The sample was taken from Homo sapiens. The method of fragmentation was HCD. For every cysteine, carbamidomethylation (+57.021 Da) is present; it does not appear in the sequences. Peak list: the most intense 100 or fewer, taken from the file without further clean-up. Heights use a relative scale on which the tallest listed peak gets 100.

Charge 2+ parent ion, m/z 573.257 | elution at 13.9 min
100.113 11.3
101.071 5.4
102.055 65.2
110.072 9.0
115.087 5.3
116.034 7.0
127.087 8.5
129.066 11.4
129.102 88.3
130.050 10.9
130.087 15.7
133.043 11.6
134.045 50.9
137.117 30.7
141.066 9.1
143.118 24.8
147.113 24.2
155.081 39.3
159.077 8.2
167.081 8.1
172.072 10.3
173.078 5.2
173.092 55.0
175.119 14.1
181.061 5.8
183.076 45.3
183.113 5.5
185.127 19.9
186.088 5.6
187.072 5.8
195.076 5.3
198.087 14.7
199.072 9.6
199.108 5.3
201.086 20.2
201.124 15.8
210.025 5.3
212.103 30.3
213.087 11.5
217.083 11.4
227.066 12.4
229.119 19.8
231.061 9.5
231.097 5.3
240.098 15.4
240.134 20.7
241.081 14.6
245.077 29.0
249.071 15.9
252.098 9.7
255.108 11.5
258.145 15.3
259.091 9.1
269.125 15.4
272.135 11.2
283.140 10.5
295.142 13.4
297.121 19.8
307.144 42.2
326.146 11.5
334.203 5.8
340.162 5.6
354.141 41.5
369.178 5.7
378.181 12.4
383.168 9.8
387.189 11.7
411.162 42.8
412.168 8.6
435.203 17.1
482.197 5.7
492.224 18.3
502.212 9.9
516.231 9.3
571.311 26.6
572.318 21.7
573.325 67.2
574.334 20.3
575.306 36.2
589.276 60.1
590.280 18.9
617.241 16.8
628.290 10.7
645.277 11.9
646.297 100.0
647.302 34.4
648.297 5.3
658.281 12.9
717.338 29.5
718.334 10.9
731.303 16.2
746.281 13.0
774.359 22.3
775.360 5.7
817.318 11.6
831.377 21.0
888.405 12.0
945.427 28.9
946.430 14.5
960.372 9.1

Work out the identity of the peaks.
147.113 -> y1 +K | 307.144 -> y2 +C | 378.181 -> y3 +A | 435.203 -> y4 +G | 492.224 -> y5 +G | 589.276 -> y6 +P | 646.297 -> y7 +G | 717.338 -> y8 +A | 774.359 -> y9 +G | 831.377 -> y10 +G | 888.405 -> y11 +G | 945.427 -> y12 +G | 201.086 -> b2 +EA | 129.102 -> y1-18 | 130.087 -> y1-17 | 183.076 -> b2-18 | 240.098 -> b3-18 | 297.121 -> b4-18 | 354.141 -> b5-18 | 411.162 -> b6-18 | 482.197 -> b7-18 | 102.055 -> a1 | 173.092 -> a2 | 101.071 -> internal AG-28 | 127.087 -> internal GP-28 | 129.066 -> internal AG | 155.081 -> internal GP | 172.072 -> internal GGG | 186.088 -> internal AGG | 212.103 -> internal GPG | 269.125 -> internal GPGG | 283.140 -> internal GAGP | 133.043 -> immonium C(cam) | 412.168 -> b6-18 M+1 | 590.280 -> y6 M+1 | 647.302 -> y7 M+1 | 775.360 -> y9 M+1 | 946.430 -> y12 M+1

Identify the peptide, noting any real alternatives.
EAGGGGAGPGGACK, 0.99

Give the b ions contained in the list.
b2.

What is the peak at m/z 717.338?
The ion at m/z 717.338 is y8, corresponding to the last 8 residues (AGPGGACK), charge 1+.

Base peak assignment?
The peak at m/z 646.297 is y7: the last 7 residues (GPGGACK), charge 1+.